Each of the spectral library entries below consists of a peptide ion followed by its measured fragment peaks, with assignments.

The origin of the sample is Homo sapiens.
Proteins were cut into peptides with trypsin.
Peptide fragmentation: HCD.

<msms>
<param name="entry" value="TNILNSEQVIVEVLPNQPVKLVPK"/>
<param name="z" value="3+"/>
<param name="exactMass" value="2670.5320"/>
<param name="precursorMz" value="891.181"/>
<mz_values>120.080 129.065 129.101 157.133 172.070 188.102 199.070 216.097 226.154 228.132 242.149 244.164 277.117 284.159 292.128 326.189 329.180 342.200 421.169 442.264 451.242 550.310 558.244 560.345 560.845 663.397 664.386 667.385 671.330 735.416 780.534 792.439 796.425 799.375 801.464 834.894 876.532 883.426 895.495 896.514 989.618 995.564 999.508 1008.577 1021.563 1058.621 1111.582 1115.637 1116.137 1119.685 1124.617 1125.104 1128.596 1134.641 1172.180 1194.652 1229.227 1232.769 1331.838 1460.870 1461.897 1559.938 1560.947 1674.029</mz_values>
<intensity_values>289 56 57 59 54 46 50 999 47 63 70 322 78 51 143 48 439 49 115 59 51 54 49 61 61 49 47 52 70 50 58 78 120 59 84 81 123 47 161 103 51 60 69 71 199 74 47 156 250 329 61 69 142 47 124 52 50 101 48 54 71 57 63 47</intensity_values>
<annotation>"" "" "y1-H2O" "" "" "a2" "b2-NH3" "b2" "y2-H2O" "internal-NI" "" "y2" "" "" "" "" "b3" "internal-IVE" "" "b4" "" "" "" "y10(2+)" "y10(2+)+i" "" "" "" "" "" "y7" "" "" "" "" "" "" "" "" "" "" "" "b9" "" "" "y19(2+)" "" "y20(2+)" "y20(2+)+i" "y10" "" "" "" "" "y21(2+)" "" "" "y11" "y12" "y13" "" "y14" "y14+i" ""</annotation>
</msms>
Match confidence: 99%

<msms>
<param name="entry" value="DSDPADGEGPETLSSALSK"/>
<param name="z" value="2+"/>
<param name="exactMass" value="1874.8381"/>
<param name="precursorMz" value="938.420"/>
<mz_values>115.087 129.103 130.087 136.076 141.102 147.113 169.098 171.114 175.119 185.055 187.072 201.124 203.067 226.118 229.119 234.145 260.197 284.008 284.125 300.083 300.157 318.092 328.117 341.147 347.226 372.181 387.688 399.151 407.453 415.145 418.265 423.263 470.189 486.181 505.298 509.997 585.216 592.329 601.210 658.244 705.417 730.342 731.337 769.265 779.887 787.276 788.270 806.463 811.356 843.413 845.457 1013.513 1014.532 1032.561 1089.578 1146.283 1218.621 1257.606 1275.639 1334.597 1390.676 1411.681 1461.710 1570.011</mz_values>
<intensity_values>74 100 69 42 66 190 185 40 57 46 45 64 54 46 120 362 44 51 875 111 119 113 49 65 74 45 47 89 60 85 101 59 300 81 108 71 65 373 81 163 239 97 110 86 251 380 113 280 64 58 59 82 192 502 999 72 232 68 603 65 407 66 88 79</intensity_values>
<annotation>"" "y1-H2O" "y1-NH3" "" "internal-PA-CO" "y1" "internal-PA" "" "" "b2-H2O" "internal-AD" "internal-LS" "b2" "" "" "y2" "" "" "internal-DPA" "b3-H2O" "" "b3" "" "internal-PADG" "y3" "" "" "internal-DPAD" "" "b4" "y4" "" "internal-PADGE" "b5" "y5" "" "" "y6" "b6" "" "y7" "" "" "b8-H2O" "y16(2+)" "b8" "" "y8" "" "" "" "" "y10-H2O" "y10" "y11" "" "y12" "" "y13" "" "y14" "" "y15" ""</annotation>
</msms>
Match confidence: 90%

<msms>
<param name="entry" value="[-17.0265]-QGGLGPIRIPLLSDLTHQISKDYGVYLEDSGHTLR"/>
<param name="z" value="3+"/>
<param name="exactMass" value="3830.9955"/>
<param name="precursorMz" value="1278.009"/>
<mz_values>175.119 367.174 389.251 526.287 670.364 762.431 785.395 862.499 867.493 875.515 876.503 885.010 914.443 927.035 932.023 940.524 941.026 983.075 997.062 997.566 1027.523 1031.583 1040.585 1085.651 1086.658 1104.638 1105.141 1109.554 1153.142 1153.630 1162.139 1190.582 1217.123 1219.817 1230.684 1246.193 1246.681 1258.348 1263.673 1272.013 1272.336 1289.658 1321.732 1346.671 1400.789 1403.766 1479.771 1480.756 1509.735 1510.735 1511.761 1513.871 1514.887 1570.916 1582.347 1586.951 1596.928 1614.927 1624.754 1752.006 1753.863 1839.864 1840.892 1953.004</mz_values>
<intensity_values>151 105 109 101 747 114 132 117 188 211 207 328 141 138 120 786 999 99 263 360 203 212 130 107 133 94 196 126 148 299 287 317 166 99 119 178 332 129 93 90 382 91 144 350 745 121 101 94 310 338 97 218 230 148 182 95 161 416 366 114 103 273 339 119</intensity_values>
<annotation>"y1" "internal-THQ" "y3" "internal-PLLSD" "y6" "b8" "y7" "" "b17-H2O(2+)" "b9" "b17(2+)" "" "y8" "" "b18-NH3(2+)" "b18(2+)" "b18(2+)+i" "" "b19(2+)" "b19(2+)+i" "y9" "b20-H2O(2+)" "b20(2+)" "b11" "b11+i" "b21(2+)" "b21(2+)+i" "y19(2+)" "b22-H2O(2+)" "b22-NH3(2+)" "b22(2+)" "y10" "" "" "" "" "" "" "b24-NH3(2+)" "prec-H2O(3+)" "prec-NH3(3+)" "y11" "b25(2+)" "y12" "b14" "" "" "" "y13" "y13+i" "" "b15" "b15+i" "" "" "" "b16-H2O" "b16" "y14" "b17" "" "y16" "" "y17"</annotation>
</msms>
Match confidence: 99%